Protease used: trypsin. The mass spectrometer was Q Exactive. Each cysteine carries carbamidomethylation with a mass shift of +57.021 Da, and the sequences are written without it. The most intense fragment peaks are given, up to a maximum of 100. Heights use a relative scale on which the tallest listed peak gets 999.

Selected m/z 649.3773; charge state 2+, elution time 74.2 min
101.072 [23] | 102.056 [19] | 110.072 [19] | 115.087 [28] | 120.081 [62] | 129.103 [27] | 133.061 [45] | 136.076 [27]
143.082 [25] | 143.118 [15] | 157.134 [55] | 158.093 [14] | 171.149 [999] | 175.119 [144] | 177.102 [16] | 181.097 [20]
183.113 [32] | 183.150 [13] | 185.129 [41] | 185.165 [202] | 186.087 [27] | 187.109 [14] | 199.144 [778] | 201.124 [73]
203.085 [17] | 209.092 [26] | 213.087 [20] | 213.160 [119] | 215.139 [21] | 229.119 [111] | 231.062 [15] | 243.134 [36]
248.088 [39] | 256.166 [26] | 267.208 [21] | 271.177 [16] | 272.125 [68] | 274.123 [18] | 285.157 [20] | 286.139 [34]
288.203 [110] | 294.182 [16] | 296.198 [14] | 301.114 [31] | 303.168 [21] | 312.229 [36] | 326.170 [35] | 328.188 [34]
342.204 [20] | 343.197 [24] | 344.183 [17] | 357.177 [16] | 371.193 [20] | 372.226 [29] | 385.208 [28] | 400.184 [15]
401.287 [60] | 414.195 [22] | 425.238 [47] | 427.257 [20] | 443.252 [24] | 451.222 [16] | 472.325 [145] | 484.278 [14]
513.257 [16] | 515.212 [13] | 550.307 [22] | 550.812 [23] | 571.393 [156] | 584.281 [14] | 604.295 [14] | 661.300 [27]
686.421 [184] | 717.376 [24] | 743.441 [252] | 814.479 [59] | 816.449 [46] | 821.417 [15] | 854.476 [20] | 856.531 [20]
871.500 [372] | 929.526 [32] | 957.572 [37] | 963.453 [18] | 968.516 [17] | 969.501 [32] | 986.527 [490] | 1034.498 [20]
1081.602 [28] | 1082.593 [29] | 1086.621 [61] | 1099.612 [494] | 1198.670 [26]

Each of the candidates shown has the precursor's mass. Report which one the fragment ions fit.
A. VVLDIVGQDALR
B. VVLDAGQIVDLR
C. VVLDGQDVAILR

It's C: VVLDGQDVAILR.

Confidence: 0.99
Ion assignments:
a2 171.149
b2 199.144
y10 1099.612
y9 986.527
y8 871.500
VL-CO internal 185.165
y6 686.421
y5 571.393
y4 472.325
y1 175.119
VL internal 213.160
LD internal 229.119
y2 288.203
LD-CO internal 201.124
y3 401.287
y7 814.479
AI-CO internal 157.134
AI internal 185.129
b3 312.229
LDG internal 286.139
VLD internal 328.188
y9-NH3 969.501
DGQ internal 301.114
y10-NH3 1082.593
y10-H2O 1081.602
VLDG internal 385.208
GQ internal 186.087
y11 1198.670
immonium Q 101.072
y10²⁺+i 550.812
y10²⁺ 550.307
y8-NH3 854.476
b4 427.257
y9-H2O 968.516
y2-NH3 271.177
GQDV internal 400.184
y1-NH3 158.093
b5 484.278
Another precursor seems to contribute: VGDVLVLDVGGEK [z=2] - b3 272.125, b4 371.193, y6 604.295, y7 717.376, y8 816.449, y9 929.526